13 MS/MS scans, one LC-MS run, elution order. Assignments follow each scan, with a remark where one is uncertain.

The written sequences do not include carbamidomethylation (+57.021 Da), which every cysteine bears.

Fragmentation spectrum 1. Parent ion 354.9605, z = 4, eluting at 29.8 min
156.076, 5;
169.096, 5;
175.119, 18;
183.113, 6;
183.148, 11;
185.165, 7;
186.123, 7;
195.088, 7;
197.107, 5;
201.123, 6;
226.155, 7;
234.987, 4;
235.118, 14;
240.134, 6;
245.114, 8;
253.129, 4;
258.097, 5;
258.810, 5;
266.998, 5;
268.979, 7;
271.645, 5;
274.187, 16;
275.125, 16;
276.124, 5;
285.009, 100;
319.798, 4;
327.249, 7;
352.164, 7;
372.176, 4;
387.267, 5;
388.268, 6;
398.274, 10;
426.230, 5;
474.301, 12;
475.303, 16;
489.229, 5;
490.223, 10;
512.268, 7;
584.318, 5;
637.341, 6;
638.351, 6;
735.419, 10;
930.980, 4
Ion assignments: none
Proposed peptide: none found
Neutral mass: 1415.813 Da

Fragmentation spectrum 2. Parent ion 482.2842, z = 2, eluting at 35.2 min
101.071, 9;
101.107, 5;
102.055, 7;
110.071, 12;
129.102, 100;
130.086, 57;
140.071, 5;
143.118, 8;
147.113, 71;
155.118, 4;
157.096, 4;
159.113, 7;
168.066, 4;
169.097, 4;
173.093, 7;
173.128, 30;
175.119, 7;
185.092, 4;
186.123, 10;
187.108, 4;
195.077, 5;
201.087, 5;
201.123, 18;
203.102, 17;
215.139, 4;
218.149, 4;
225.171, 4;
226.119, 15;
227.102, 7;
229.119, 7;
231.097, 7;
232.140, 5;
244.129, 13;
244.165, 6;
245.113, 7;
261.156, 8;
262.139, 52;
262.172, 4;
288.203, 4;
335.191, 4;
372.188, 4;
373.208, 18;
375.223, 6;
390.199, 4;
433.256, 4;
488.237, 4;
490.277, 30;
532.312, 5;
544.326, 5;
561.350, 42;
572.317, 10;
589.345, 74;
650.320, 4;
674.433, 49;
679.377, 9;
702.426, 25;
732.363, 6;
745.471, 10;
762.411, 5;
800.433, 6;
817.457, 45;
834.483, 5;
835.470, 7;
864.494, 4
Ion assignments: 101.107 is K immonium, 129.102 is y1-H2O, 130.086 is y1-NH3, 147.113 is y1, 157.096 is int GV, 201.123 is int ID-CO, 229.119 is int ID, 244.129 is y2-H2O, 245.113 is y2-NH3, 262.139 is y2, 375.223 is y3, 433.256 is b3, 490.277 is b4, 561.350 is a5, 572.317 is b5-NH3, 589.345 is b5, 674.433 is a6, 702.426 is b6, 800.433 is b7-NH3, 817.457 is b7
Proposed peptide: RLYGVIDK
Probability: 85%
Bond coverage: 5 of 7
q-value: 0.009
Protein match: Glutathione S-transferase (gstI, Q1LPS3)
Neutral mass: 962.554 Da

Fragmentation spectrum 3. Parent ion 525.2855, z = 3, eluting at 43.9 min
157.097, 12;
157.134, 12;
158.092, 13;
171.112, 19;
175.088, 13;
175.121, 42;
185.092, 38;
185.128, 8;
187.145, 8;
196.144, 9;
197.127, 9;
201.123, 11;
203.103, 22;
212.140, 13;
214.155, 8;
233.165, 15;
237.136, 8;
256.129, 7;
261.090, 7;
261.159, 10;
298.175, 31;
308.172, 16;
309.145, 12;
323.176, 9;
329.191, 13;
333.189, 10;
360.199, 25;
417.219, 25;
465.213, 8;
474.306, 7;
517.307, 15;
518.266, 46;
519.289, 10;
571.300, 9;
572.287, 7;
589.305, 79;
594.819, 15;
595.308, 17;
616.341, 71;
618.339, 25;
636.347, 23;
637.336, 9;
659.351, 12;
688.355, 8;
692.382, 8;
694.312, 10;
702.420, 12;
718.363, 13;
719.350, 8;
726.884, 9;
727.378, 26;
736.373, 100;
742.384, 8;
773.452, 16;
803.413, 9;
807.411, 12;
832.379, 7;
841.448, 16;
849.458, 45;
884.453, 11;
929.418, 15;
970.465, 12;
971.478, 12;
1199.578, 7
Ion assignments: 158.092 is y1-NH3, 175.121 is y1, 237.136 is b2, 308.172 is b3, 519.289 is y5, 616.341 is y6, 618.339 is b7-H2O, 636.347 is b7, 727.378 is y7-NH3, 841.448 is y8
Proposed peptide: VHALAGSPPQPGSLSR
Probability: 90%
Bond coverage: 7 of 15
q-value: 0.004
Protein match: Phosphoenolpyruvate carboxylase (ppc, Q1LJQ3)
Neutral mass: 1572.835 Da
Likely co-fragmented peptide: TTLFATGGAGR/2 at m/z 526.28, with 203.103 is b2, 360.199 is y4, 417.219 is y5, 518.266 is y6, 589.305 is y7, 736.373 is y8, 849.458 is y9

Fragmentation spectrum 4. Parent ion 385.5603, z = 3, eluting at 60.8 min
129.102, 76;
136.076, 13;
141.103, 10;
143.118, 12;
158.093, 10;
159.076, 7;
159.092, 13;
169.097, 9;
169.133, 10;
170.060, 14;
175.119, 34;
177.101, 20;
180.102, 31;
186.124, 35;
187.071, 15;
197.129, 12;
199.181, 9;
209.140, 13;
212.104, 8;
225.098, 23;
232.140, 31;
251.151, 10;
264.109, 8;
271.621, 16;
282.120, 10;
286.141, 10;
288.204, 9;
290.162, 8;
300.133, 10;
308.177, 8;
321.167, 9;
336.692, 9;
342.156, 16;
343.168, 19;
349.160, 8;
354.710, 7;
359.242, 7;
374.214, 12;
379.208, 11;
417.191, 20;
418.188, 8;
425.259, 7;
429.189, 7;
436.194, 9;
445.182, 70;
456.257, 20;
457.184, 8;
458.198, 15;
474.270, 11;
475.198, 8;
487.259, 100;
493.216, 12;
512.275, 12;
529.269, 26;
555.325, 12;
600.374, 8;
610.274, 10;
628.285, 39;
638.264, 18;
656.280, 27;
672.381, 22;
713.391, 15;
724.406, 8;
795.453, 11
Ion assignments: none
Proposed peptide: unknown
Neutral mass: 1153.659 Da

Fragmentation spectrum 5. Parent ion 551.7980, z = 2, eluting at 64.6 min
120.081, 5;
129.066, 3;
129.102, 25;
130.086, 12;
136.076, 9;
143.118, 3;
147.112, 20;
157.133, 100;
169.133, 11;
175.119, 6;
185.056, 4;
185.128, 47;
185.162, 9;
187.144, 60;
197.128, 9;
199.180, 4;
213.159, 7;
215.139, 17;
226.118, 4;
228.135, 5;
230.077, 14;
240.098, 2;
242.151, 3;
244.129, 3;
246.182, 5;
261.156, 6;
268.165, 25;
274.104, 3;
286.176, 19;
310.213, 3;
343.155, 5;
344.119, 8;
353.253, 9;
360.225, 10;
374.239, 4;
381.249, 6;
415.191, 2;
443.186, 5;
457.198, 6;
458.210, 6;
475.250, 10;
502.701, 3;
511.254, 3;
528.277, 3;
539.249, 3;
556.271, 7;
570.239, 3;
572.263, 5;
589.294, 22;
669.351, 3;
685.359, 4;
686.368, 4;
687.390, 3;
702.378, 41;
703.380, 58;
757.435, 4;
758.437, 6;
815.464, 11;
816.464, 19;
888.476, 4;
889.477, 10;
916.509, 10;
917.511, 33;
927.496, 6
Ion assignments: none
Proposed peptide: unknown
Neutral mass: 1101.581 Da
Several fragments fit a peptide of similar m/z: ALTILNDNVK/2 at m/z 550.82, with 147.112 is y1, 185.128 is b2, 246.182 is y2, 286.176 is b3, 360.225 is y3, 475.250 is y4, 589.294 is y5, 702.378 is y6, 815.464 is y7, 916.509 is y8

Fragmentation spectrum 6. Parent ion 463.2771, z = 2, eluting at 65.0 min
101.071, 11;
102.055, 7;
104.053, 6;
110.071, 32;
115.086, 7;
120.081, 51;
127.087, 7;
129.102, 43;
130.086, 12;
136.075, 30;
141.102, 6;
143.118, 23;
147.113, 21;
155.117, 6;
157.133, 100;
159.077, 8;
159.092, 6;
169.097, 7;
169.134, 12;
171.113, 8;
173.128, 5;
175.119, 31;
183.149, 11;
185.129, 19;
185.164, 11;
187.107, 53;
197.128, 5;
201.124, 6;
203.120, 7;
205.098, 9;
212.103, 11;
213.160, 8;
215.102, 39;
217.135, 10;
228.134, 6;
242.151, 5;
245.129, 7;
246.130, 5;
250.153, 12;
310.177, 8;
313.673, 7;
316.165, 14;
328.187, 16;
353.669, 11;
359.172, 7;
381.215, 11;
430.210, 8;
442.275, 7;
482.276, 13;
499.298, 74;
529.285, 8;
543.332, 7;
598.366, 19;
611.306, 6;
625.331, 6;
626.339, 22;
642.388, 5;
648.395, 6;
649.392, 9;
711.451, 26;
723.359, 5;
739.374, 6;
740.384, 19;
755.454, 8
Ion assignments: 175.119 is y1, 187.107 is a2, 215.102 is b2, 250.153 is y4(2+), 310.177 is b3-H2O, 328.187 is b3, 482.276 is y4-NH3, 499.298 is y4, 598.366 is y5, 711.451 is y6
Proposed peptide: DVLVPLNR
Probability: 55%
Neutral mass: 924.540 Da

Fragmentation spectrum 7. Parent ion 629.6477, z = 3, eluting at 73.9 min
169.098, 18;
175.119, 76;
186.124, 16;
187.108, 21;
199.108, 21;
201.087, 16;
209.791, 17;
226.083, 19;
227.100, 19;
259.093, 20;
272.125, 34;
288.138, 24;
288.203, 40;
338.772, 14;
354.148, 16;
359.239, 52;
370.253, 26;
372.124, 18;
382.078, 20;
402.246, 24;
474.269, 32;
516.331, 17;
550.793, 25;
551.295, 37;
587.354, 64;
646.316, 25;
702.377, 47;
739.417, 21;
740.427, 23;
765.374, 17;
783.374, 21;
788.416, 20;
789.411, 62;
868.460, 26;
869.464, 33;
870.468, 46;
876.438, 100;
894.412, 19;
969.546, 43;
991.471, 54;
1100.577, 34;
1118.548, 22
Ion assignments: none
Proposed peptide: none found
Neutral mass: 1885.921 Da

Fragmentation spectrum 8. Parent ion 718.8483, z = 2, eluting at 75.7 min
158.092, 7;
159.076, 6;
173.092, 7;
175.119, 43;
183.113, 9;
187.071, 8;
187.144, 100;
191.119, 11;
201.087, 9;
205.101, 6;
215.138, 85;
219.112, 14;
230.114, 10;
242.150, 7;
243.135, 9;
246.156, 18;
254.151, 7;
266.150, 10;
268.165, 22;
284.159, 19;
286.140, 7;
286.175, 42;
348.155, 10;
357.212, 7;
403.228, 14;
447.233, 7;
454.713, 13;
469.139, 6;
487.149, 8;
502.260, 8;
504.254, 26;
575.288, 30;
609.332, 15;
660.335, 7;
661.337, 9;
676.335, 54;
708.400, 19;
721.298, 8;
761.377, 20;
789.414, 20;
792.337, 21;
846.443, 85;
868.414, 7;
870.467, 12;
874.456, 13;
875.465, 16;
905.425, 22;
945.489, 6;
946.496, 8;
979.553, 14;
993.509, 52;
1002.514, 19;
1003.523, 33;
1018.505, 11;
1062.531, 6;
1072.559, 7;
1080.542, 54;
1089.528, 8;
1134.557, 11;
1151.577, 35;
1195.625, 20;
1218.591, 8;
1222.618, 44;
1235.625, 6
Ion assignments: 158.092 is y1-NH3, 175.119 is y1, 191.119 is a2, 219.112 is b2, 246.156 is y2, 348.155 is b3, 721.298 is y6, 792.337 is y7, 905.425 is y8, 1018.505 is y9, 1089.528 is y10, 1218.591 is y11
Proposed peptide: FAEALLACEADAR
Probability: 90%
Bond coverage: 8 of 12
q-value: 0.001
Protein match: Multifunctional CCA protein (cca, Q1LS11)
Neutral mass: 1435.682 Da
Likely co-fragmented peptide: TLAASFGLTAGGQSR/2 at m/z 718.88, with 215.138 is b2, 286.175 is b3, 357.212 is b4, 447.233 is y4, 504.254 is y5, 575.288 is y6, 676.335 is y7, 846.443 is y9, 993.509 is y10, 1080.542 is y11, 1151.577 is y12, 1222.618 is y13

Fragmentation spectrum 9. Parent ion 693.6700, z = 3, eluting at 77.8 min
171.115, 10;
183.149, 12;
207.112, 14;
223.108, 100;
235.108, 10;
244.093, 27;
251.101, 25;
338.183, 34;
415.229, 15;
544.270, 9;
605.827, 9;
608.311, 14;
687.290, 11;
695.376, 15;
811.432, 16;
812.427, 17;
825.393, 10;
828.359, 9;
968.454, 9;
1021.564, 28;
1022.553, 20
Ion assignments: 244.093 is b2, 415.229 is y5, 544.270 is y6, 811.432 is y9, 1021.564 is y11
Proposed peptide: DQQAFMEAHPIPAVEGPGGK
Probability: 90%
Bond coverage: 5 of 19
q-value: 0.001
Protein match: Chromosome partitioning protein ParB (Rmet_2214, Q1LL83)
Neutral mass: 2077.988 Da

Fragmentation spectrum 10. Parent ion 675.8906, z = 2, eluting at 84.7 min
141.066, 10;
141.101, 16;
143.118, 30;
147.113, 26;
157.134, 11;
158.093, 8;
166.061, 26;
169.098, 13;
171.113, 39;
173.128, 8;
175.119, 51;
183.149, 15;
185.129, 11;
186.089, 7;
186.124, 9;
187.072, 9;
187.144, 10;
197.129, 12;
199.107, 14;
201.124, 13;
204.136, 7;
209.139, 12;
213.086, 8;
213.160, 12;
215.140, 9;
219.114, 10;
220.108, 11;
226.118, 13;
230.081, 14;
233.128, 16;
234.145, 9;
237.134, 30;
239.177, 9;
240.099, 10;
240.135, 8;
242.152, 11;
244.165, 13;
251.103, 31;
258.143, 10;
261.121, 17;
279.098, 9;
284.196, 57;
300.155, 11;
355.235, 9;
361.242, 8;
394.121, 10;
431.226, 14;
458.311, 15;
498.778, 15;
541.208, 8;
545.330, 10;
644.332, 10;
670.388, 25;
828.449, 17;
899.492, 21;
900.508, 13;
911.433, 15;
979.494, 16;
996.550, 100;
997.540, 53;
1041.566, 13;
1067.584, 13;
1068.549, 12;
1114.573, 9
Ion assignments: none
Proposed peptide: no peptide assigned
Neutral mass: 1349.767 Da

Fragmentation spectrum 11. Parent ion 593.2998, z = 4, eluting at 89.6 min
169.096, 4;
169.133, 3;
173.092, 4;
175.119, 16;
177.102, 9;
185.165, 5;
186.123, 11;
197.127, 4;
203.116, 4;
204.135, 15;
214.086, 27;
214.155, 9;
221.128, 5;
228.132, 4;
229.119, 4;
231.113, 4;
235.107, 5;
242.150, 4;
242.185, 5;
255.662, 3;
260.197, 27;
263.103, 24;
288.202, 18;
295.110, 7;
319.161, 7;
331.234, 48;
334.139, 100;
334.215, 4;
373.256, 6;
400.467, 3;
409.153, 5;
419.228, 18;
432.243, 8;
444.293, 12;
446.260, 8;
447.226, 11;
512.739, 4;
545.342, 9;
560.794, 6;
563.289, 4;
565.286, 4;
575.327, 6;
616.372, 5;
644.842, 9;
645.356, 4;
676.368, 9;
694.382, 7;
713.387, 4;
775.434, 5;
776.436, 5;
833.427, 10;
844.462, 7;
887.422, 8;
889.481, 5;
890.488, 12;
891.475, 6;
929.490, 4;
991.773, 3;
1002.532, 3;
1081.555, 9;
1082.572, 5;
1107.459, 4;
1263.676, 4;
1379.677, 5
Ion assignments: none
Proposed peptide: unassigned
Neutral mass: 2369.170 Da
Several fragments fit a peptide of similar m/z: FM(+15.99)NVLMLDGK/2 at m/z 592.30, with 204.135 is y2, 295.110 is b2, 319.161 is y3, 409.153 is b3, 432.243 is y4, 563.289 is y5, 676.368 is y6, 775.434 is y7, 889.481 is y8

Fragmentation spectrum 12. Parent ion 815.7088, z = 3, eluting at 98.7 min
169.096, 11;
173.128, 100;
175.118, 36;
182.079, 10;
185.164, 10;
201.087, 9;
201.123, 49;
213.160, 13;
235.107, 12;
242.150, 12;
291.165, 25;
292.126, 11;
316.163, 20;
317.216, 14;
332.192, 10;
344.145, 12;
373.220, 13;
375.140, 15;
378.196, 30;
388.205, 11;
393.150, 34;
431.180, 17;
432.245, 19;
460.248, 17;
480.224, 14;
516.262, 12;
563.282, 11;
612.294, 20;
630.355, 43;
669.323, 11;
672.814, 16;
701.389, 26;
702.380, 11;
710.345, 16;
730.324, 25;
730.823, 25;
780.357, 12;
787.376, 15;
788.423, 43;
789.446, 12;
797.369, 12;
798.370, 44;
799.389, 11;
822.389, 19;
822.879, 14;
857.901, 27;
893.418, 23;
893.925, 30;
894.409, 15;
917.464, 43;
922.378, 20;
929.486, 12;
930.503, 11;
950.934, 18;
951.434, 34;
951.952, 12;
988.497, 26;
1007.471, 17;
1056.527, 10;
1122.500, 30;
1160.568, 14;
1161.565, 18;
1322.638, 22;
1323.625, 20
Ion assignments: none
Proposed peptide: no confident match
Neutral mass: 2444.105 Da

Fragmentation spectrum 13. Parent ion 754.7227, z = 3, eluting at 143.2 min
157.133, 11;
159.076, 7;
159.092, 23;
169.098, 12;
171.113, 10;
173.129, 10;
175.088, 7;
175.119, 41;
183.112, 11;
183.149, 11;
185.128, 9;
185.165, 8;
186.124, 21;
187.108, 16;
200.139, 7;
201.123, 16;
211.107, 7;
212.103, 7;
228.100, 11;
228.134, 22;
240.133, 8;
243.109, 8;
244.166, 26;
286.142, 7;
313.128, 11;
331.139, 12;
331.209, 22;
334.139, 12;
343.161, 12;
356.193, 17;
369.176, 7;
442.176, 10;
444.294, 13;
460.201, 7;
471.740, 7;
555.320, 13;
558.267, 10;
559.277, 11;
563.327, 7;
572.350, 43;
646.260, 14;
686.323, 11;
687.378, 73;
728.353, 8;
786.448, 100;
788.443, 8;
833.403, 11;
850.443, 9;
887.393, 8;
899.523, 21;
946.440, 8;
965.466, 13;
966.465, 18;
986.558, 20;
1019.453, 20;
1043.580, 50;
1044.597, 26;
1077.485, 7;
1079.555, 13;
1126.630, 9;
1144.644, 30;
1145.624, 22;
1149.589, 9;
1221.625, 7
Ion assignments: none
Proposed peptide: not identified
Neutral mass: 2261.146 Da

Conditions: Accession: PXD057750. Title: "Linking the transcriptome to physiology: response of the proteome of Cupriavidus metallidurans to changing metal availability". The sample analysed here came from Cupriavidus metallidurans CH34. The sample: medium: Tris-buffered mineral salt medium with sodium gluconate. Peptides were generated by digestion with trypsin. MS instrument: Orbitrap Exploris 480 | fragmentation: HCD.